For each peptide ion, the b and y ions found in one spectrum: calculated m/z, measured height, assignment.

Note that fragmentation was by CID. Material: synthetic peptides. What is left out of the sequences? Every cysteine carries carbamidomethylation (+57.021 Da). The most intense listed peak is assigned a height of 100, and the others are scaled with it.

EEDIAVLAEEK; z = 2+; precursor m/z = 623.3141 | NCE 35
<pre>
  259.092 2% b2
  276.155 3% y2
  374.119 2% b3
  380.216 1% y7^2
  405.198 12% y3
  436.758 1% y8^2
  476.235 40% y4
  487.203 5% b4
  494.271 1% y9^2
  558.241 5% b5
  589.319 100% y5
  657.309 9% b6
  688.388 38% y6
  759.425 66% y7
  770.393 5% b7
  841.430 5% b8
  872.509 4% y8
  970.473 2% b9
  987.536 10% y9
  1099.515 1% b10
  1116.578 1% y10
</pre>

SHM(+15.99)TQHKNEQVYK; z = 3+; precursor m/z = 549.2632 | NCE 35
<pre>
  205.126 1% y3^2
  225.098 38% b2
  269.155 1% y4^2
  310.176 9% y2
  333.676 1% y5^2
  369.653 3% b6^2
  372.134 8% b3
  390.698 2% y6^2
  409.245 3% y3
  433.701 20% b7^2
  454.745 18% y7^2
  473.181 4% b4
  490.722 6% b8^2
  523.275 12% y8^2
  537.303 24% y4
  587.304 2% y9^2
  601.240 2% b5
  619.273 6% b10^2
  637.828 23% y10^2
  666.346 7% y5
  668.807 22% b11^2
  711.346 100% y11^2
  738.299 10% b6
  750.338 34% b12^2
  780.389 30% y6
  866.394 2% b7
  908.484 6% y7
  1045.542 1% y8
  1173.601 1% y9
</pre>

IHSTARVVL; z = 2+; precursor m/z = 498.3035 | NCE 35
<pre>
  220.119 1% b4^2
  231.170 1% y2
  243.674 1% y4^2
  251.150 58% b2
  279.192 1% y5^2
  330.239 1% y3
  333.688 1% b6^2
  338.182 6% b3
  373.232 1% y7^2
  383.222 9% b7^2
  432.756 67% b8^2
  439.230 1% b4
  441.761 53% y8^2
  486.340 2% y4
  510.267 1% b5
  557.377 3% y5
  658.425 15% y6
  666.368 1% b6
  745.457 100% y7
  765.437 3% b7
  864.505 2% b8
  882.516 1% y8
</pre>

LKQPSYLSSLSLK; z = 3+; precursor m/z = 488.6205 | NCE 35
<pre>
  147.113 3% y1
  174.118 2% y3^2
  234.152 2% b4^2
  242.186 11% b2
  260.197 12% y2
  274.176 5% y5^2
  277.668 5% b5^2
  317.692 12% y6^2
  347.229 11% y3
  359.200 15% b6^2
  370.245 9% b3
  374.234 19% y7^2
  415.742 60% b7^2
  455.766 16% y8^2
  459.258 38% b8^2
  460.313 100% y4
  467.298 85% b4
  502.774 4% b9^2
  547.345 32% y5
  547.808 32% y10^2
  554.330 11% b5
  559.316 5% b10^2
  611.838 16% y11^2
  634.377 99% y6
  659.374 7% b12^2
  675.885 17% y12^2
  717.393 22% b6
  747.461 27% y7
  830.477 12% b7
  910.524 7% y8
  917.509 1% b8
  1004.541 1% b9
  1094.609 1% y10
</pre>

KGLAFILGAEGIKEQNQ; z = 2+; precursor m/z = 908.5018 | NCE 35
<pre>
  261.119 2% y2
  299.208 3% b3
  370.245 7% b4
  389.178 9% y3
  436.274 1% b9^2
  517.313 22% b5
  518.221 7% y4
  529.306 1% b11^2
  537.265 1% y10^2
  630.397 54% b6
  646.315 56% y5
  649.895 2% b13^2
  650.349 2% y12^2
  714.417 10% b14^2
  743.481 77% b7
  759.400 12% y6
  759.402 12% y14^2
  778.446 32% b15^2
  800.503 23% b8
  816.421 56% y7
  835.467 86% b16^2
  844.454 17% y16^2
  871.540 39% b9
  945.464 27% y8
  1000.583 59% b10
  1016.501 22% y9
  1057.604 19% b11
  1073.522 100% y10
  1170.688 94% b12
  1186.606 73% y11
  1298.783 31% b13
  1299.690 43% y12
  1427.826 21% b14
  1446.759 15% y13
  1517.796 6% y14
  1555.884 15% b15
  1630.880 2% y15
  1669.927 2% b16
  1687.901 5% y16
</pre>

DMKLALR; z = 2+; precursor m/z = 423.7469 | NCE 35
<pre>
  175.119 2% y1
  236.666 1% y4^2
  247.075 2% b2
  280.149 1% b5^2
  288.203 3% y2
  300.713 26% y5^2
  359.240 20% y3
  366.233 100% y6^2
  375.170 2% b3
  472.324 47% y4
  488.254 7% b4
  559.291 1% b5
  600.419 21% y5
  672.375 2% b6
  731.460 1% y6
</pre>

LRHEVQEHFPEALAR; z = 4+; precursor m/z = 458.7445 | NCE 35
<pre>
  136.422 1% b3^3
  175.119 2% y1
  180.124 1% y3^2
  204.129 1% b3^2
  212.459 1% b5^3
  215.642 1% y4^2
  246.156 6% y2
  255.145 2% b6^3
  268.651 8% b4^2
  270.192 3% b2
  280.164 1% y5^2
  298.159 2% b7^3
  314.171 1% y8^3
  318.185 13% b5^2
  328.690 100% y6^2
  343.846 6% b8^3
  357.186 1% y9^3
  359.240 11% y3
  382.214 5% b6^2
  392.868 23% b9^3
  399.872 3% y10^3
  402.224 20% y7^2
  407.251 6% b3
  425.219 6% b10^3
  430.277 30% y4
  432.895 3% y11^3
  446.735 6% b7^2
  468.234 9% b11^3
  470.754 2% y8^2
  515.265 65% b8^2
  529.607 1% b13^3
  535.275 6% y9^2
  536.294 7% b4
  553.286 1% b14^3
  559.320 11% y5
  573.629 7% y14^3
  588.799 42% b9^2
  599.304 12% y10^2
  635.362 3% b5
  637.325 2% b10^2
  648.838 7% y11^2
  656.373 34% y6
  701.847 9% b11^2
  713.360 2% y12^2
  737.365 11% b12^2
  763.421 1% b6
  803.441 1% y7
  892.464 4% b7
  940.500 1% y8
  1029.522 1% b8
</pre>

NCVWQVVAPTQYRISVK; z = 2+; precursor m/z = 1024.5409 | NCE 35
<pre>
  374.149 11% b3
  446.297 4% y4
  546.314 5% y9^2
  560.229 4% b4
  581.833 2% y10^2
  602.398 8% y5
  631.367 4% y11^2
  688.287 5% b5
  765.462 6% y6
  787.356 17% b6
  801.896 6% b13^2
  837.970 19% y14^2
  858.438 11% b14^2
  886.424 39% b7
  887.504 10% y15^2
  893.520 24% y7
  901.954 7% b15^2
  951.488 37% b16^2
  957.461 30% b8
  967.519 18% y16^2
  1054.514 2% b9
  1091.621 100% y9
  1155.562 6% b10
  1162.658 97% y10
  1261.726 70% y11
  1283.620 4% b11
  1360.795 27% y12
  1488.853 19% y13
  1602.785 2% b13
  1674.933 11% y14
  1715.869 4% b14
  1774.001 3% y15
  1802.901 3% b15
  1901.969 2% b16
</pre>

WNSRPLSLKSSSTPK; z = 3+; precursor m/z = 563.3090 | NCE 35
<pre>
  173.110 3% y3^2
  216.626 6% y4^2
  244.166 28% y2
  260.142 6% y5^2
  272.635 5% b4^2
  301.130 43% b2
  303.658 6% y6^2
  345.213 7% y3
  367.706 16% y7^2
  377.703 2% b6^2
  388.162 5% b3
  421.219 9% b7^2
  424.248 11% y8^2
  432.245 10% y4
  467.764 7% y9^2
  477.761 29% b8^2
  519.277 43% y5
  524.306 22% y10^2
  541.809 80% b9^2
  544.263 100% b4
  572.832 5% y11^2
  585.325 19% b10^2
  606.309 87% y6
  628.841 9% b11^2
  641.315 8% b5
  650.883 10% y12^2
  672.357 12% b12^2
  694.399 78% y13^2
  722.881 43% b13^2
  734.404 34% y7
  751.420 61% y14^2
  754.399 18% b6
  771.407 25% b14^2
  841.432 12% b7
  847.488 8% y8
  934.520 3% y9
  954.516 35% b8
  1047.604 1% y10
  1082.611 1% b9
  1144.657 3% y11
  1169.643 1% b10
  1256.675 1% b11
</pre>

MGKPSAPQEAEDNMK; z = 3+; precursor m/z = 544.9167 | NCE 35
<pre>
  159.086 1% b3^2
  189.069 1% b2
  251.128 2% b5^2
  254.115 2% y4^2
  278.153 2% y2
  317.164 9% b3
  335.173 8% b7^2
  354.155 4% y6^2
  392.196 7% y3
  399.202 50% b8^2
  414.217 3% b4
  418.676 3% y7^2
  463.724 56% b9^2
  499.242 26% b10^2
  501.249 14% b5
  507.223 38% y4
  531.232 71% y9^2
  563.763 6% b11^2
  566.751 5% y10^2
  572.286 55% b6
  610.267 8% y11^2
  621.277 8% b12^2
  636.266 47% y5
  658.793 27% y12^2
  669.339 7% b7
  678.298 6% b13^2
  707.303 51% y6
  722.840 6% y13^2
  751.351 100% y14^2
  797.397 15% b8
  836.345 44% y7
  926.440 1% b9
  964.404 3% y8
  997.477 1% b10
  1061.457 1% y9
  1219.526 1% y11
  1316.579 1% y12
</pre>

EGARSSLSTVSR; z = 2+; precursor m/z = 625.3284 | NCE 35
<pre>
  175.119 1% y1
  187.071 1% b2
  258.108 1% b3
  262.151 3% y2
  351.182 1% b7^2
  361.219 2% y3
  375.211 1% y7^2
  414.210 4% b4
  445.222 1% b9^2
  462.267 4% y4
  494.757 1% b10^2
  496.778 2% y9^2
  501.242 1% b5
  532.296 2% y10^2
  538.273 2% b11^2
  549.299 10% y5
  560.807 100% y11^2
  588.274 1% b6
  662.383 5% y6
  701.358 3% b7
  749.415 8% y7
  788.390 2% b8
  836.447 20% y8
  889.437 4% b9
  988.506 7% b10
  992.548 1% y9
  1063.585 1% y10
  1075.538 8% b11
  1120.607 1% y11
</pre>

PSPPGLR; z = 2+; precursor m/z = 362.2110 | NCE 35
<pre>
  175.119 1% y1
  185.092 31% b2
  221.642 2% y4^2
  270.169 100% y5^2
  282.145 1% b3
  288.203 1% y2
  313.685 2% y6^2
  345.224 1% y3
  379.198 1% b4
  436.219 1% b5
  442.277 16% y4
  539.330 79% y5
  549.303 1% b6
  626.362 9% y6
</pre>